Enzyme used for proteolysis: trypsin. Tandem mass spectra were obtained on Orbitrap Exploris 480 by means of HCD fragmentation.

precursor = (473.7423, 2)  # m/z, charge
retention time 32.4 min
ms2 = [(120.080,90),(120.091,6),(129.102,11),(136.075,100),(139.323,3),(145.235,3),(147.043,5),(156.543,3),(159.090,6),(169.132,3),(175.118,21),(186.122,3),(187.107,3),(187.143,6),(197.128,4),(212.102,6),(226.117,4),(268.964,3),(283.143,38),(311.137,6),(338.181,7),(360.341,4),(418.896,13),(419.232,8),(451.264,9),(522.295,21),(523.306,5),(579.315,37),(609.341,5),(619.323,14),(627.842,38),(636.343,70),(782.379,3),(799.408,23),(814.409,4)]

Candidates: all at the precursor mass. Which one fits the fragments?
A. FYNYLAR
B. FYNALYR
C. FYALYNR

B (FYNALYR). A count of matched b and y ions gives 5 for A, 7 for B and 4 for C.

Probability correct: 99%
Interpreted peaks: 120.08: imm(F) | 136.08: imm(Y) | 175.12: y1 | 283.14: a2 | 311.14: b2 | 338.18: y2 | 451.26: y3 | 522.30: y4 | 619.32: y5-NH3 | 636.34: y5 | 782.38: y6-NH3 | 799.41: y6